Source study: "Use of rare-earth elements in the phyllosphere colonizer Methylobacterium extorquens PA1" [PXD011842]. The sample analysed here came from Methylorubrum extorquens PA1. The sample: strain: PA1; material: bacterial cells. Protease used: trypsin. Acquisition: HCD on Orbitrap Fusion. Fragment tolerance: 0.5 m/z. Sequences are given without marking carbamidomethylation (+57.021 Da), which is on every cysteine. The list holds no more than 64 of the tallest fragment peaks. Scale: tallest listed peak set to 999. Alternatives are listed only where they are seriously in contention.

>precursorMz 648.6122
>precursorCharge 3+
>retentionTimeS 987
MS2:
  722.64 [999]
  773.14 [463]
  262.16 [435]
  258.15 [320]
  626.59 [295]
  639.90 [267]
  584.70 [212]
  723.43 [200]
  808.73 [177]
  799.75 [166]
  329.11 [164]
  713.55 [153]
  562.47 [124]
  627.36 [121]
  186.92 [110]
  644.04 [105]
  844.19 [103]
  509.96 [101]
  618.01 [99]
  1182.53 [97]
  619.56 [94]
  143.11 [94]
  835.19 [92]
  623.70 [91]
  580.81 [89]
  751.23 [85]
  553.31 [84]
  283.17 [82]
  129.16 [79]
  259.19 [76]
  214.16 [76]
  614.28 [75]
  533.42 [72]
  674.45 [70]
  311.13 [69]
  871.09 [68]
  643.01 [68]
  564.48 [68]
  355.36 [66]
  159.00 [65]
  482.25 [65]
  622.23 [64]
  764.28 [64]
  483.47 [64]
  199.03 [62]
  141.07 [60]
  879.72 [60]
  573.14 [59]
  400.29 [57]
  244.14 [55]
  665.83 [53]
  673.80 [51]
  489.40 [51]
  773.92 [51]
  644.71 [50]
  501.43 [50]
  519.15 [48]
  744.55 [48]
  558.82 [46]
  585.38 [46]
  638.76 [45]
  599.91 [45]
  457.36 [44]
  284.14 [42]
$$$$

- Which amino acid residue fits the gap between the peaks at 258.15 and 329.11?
  A gap of 70.96 fits alanine (A), residue mass 71.04.

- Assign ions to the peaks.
    262.16 y2 +SR
  558.82 y9++
  623.70 y10++ +E
  673.80 y11++ +T
  722.64 y12++ +P
  773.14 y13++ +T
  808.73 y14++ +A
  844.19 y15++ +A
  879.72 y16++ +A
  186.92 b2 +AD
  258.15 b3 +A
  329.11 b4 +A
  400.29 b5 +A
  244.14 y2-H2O
  713.55 y12-H2O++
  311.13 b4-H2O
  1182.53 b12-H2O
  159.00 a2

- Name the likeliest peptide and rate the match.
  ADAAATPTEEQDHETDSR, 0.99

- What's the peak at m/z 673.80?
  The ion y11++ gives the peak at m/z 673.80; it corresponds to the last 11 residues (TEEQDHETDSR), charge 2+.

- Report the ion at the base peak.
  m/z 722.64 represents y12++, namely the last 12 residues (PTEEQDHETDSR), charge 2+.

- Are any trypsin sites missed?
  No, none.